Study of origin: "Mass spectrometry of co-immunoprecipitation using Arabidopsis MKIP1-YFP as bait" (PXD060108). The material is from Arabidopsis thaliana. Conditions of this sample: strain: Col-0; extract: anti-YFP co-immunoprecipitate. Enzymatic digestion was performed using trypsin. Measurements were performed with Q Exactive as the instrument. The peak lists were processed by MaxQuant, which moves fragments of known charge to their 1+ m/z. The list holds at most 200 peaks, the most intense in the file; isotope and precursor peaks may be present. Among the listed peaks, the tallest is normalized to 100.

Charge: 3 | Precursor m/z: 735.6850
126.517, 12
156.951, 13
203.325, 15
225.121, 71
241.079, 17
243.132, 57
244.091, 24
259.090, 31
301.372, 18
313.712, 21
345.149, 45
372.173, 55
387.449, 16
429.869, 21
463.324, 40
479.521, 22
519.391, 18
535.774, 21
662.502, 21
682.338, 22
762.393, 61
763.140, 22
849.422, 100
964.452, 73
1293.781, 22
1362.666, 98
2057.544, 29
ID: [Acetyl]-SIEEENVPTTVDSGAADTTVK
ID confidence: probable, 90%
Alternatives: none
Elemental formula: C91H149N23O40 | Error: -0.0 ppm | Share of listed intensity explained: 61% | Cleavages seen: 6 of 20
Identified fragments: y(9) 849.422; y(14) 1362.666; y(10) 964.452; b(2)-H2O 225.121; y(8) 762.393; b(2) 243.132; b(3) 372.173; internal-EE 259.090; internal-EN 244.091; internal-EE-H2O 241.079